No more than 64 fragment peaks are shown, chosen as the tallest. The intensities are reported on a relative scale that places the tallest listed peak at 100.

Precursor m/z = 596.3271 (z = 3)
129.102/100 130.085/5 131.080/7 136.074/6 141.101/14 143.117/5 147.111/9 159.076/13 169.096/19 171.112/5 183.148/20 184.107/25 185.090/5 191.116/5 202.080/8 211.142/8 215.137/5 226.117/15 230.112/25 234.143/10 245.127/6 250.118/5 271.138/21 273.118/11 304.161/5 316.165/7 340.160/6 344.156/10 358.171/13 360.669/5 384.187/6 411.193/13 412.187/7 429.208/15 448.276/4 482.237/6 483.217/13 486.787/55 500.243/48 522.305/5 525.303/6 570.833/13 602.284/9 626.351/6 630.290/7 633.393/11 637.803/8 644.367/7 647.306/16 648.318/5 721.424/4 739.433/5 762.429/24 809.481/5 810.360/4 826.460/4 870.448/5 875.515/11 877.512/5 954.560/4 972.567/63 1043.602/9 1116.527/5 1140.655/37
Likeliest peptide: unknown
Measured neutral mass: 1785.959 Da

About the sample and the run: Source species: Homo sapiens. Recorded for this sample: strain: HepG2; material: cell lysate; genotype: stable expression of FLAG-tagged CAD; treatment: pull-down with bait FLAG-CAD; extract: anti-FLAG M2 affinity purification, on-bead tryptic digest. Proteins were digested with trypsin. Setup: Q Exactive, HCD.